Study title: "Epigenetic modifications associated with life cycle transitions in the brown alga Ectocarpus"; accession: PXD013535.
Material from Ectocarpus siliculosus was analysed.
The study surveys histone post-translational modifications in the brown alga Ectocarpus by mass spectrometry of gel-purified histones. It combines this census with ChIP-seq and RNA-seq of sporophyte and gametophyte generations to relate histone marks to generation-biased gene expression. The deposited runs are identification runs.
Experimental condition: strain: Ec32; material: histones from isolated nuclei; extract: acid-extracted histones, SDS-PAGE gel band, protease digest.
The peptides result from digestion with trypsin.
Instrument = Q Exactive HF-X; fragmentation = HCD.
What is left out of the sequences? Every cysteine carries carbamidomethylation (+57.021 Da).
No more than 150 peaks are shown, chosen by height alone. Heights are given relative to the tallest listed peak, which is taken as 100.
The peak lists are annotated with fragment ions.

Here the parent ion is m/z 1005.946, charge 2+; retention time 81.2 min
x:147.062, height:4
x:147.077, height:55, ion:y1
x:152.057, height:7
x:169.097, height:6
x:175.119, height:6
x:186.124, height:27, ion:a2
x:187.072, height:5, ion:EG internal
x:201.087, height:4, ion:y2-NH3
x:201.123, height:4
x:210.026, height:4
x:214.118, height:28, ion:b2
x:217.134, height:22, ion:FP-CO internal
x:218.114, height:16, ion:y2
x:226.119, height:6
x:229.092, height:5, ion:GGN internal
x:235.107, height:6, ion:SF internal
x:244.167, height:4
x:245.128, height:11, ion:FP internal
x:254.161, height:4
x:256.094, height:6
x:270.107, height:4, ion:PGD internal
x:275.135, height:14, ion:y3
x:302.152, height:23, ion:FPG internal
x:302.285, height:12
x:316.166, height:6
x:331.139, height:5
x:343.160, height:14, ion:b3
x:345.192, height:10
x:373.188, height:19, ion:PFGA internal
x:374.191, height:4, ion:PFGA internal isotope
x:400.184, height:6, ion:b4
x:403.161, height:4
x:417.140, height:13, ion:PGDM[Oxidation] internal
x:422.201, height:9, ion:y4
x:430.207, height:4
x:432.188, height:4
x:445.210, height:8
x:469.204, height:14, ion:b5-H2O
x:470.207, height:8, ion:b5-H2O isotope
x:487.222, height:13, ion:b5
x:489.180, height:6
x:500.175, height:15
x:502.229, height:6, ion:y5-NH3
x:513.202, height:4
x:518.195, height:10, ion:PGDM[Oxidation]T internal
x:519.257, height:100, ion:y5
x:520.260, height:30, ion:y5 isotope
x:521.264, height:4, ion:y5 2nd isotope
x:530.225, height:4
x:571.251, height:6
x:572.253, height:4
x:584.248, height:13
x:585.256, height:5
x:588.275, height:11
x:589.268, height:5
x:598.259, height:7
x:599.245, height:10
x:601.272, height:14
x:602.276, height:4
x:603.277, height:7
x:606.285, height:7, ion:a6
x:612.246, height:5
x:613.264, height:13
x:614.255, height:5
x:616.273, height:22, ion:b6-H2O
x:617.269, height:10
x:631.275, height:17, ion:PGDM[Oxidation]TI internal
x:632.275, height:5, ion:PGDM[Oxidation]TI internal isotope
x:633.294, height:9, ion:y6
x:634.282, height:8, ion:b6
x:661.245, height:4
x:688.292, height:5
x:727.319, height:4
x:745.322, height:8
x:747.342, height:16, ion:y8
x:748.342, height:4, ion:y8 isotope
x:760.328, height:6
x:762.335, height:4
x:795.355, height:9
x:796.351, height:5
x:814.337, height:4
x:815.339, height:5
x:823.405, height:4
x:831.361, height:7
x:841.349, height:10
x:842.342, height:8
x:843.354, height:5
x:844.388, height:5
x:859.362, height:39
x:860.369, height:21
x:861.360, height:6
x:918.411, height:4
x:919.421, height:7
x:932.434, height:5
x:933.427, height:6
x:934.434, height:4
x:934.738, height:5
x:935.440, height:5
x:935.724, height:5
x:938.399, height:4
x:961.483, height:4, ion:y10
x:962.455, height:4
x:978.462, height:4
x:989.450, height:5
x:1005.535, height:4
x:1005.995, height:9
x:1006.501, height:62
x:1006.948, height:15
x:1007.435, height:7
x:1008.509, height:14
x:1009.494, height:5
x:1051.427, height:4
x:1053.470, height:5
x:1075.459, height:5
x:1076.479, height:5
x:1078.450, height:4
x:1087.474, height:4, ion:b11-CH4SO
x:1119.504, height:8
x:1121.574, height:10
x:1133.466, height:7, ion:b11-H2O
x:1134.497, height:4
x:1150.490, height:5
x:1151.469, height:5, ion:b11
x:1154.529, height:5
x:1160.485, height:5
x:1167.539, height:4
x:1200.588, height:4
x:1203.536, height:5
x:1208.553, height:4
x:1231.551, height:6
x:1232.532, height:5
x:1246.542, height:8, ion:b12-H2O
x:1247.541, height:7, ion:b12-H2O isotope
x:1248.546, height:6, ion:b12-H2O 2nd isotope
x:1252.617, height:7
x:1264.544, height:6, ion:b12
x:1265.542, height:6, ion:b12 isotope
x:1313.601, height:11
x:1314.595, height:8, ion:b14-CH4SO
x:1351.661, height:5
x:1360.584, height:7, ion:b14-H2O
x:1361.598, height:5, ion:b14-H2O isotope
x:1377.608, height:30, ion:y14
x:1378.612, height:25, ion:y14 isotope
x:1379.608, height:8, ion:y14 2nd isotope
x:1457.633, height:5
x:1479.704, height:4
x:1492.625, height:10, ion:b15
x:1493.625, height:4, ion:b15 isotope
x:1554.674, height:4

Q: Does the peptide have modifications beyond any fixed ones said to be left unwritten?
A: Yes, the following: oxidation on M10.

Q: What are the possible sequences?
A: NVEGSFPGDM[Oxidation]TIGGNPFGAQ
Reliability: high, 99%

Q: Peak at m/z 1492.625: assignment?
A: Identity of m/z 1492.625: b15 - the first 15 residues (NVEGSFPGDMTIGGN), charge 1+.